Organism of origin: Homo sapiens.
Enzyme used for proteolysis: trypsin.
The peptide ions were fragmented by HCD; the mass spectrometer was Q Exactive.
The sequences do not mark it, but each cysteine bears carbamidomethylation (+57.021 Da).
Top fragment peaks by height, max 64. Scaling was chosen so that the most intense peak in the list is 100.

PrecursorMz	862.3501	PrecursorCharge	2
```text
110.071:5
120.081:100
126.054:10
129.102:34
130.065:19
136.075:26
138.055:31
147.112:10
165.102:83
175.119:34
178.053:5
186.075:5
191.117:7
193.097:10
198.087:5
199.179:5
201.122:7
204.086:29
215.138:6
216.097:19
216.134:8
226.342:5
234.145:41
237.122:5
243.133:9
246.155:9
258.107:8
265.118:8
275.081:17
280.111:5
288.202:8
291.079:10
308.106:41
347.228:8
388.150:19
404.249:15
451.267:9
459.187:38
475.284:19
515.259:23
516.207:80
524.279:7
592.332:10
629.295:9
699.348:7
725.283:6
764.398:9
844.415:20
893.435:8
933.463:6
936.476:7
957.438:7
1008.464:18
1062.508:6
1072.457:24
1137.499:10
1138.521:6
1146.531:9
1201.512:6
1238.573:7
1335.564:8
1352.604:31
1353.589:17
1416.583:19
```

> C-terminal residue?
Arginine (R)

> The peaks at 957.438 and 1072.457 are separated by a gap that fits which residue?
It works out to 115.019, which fits aspartate (D) (residue mass 115.027).

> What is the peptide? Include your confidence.
FCNTEDEETM[+15.9949]YLR - 0.99

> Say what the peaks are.
m/z 120.081: Imm-F
m/z 136.075: Imm-Y
m/z 175.119: y1
m/z 280.111: a2
m/z 288.202: y2
m/z 308.106: b2
m/z 451.267: y3
m/z 699.348: y5
m/z 764.398: y6-CH4SO
m/z 893.435: y7-CH4SO
m/z 957.438: y7
m/z 1008.464: y8-CH4SO
m/z 1072.457: y8
m/z 1137.499: y9-CH4SO
m/z 1201.512: y9
m/z 1352.604: y11-CH4SO
m/z 1416.583: y11

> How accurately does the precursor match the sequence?
With a calculated m/z of 862.3505, the error comes to -0.5 ppm.